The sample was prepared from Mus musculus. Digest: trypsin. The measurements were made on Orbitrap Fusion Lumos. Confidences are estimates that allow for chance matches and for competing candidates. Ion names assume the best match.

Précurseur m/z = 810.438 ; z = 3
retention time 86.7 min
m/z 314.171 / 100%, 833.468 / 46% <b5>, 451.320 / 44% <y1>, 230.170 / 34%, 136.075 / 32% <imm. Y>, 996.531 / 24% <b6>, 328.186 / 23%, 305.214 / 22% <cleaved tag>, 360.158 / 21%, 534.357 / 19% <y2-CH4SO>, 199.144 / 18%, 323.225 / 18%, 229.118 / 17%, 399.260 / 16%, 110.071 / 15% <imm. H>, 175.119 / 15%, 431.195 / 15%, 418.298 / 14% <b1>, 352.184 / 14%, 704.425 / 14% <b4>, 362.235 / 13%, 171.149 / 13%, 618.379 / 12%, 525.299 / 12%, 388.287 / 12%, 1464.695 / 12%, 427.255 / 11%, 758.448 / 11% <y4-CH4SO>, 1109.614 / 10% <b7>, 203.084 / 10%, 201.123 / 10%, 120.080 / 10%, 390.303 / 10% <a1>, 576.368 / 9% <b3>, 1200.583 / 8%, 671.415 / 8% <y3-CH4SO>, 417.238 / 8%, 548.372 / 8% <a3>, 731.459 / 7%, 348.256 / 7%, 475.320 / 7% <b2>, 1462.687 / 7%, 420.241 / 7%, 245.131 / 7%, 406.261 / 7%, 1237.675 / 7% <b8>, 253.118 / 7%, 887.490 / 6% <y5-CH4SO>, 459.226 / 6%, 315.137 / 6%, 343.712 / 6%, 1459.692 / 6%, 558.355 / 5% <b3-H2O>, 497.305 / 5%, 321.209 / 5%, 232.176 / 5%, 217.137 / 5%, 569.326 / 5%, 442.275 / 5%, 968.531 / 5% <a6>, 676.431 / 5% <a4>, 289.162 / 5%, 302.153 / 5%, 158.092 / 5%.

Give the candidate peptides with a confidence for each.
[TMTpro]-LGTQEYLQQLESHM[Oxidation]K[TMTpro]
ID confidence: firm, 99%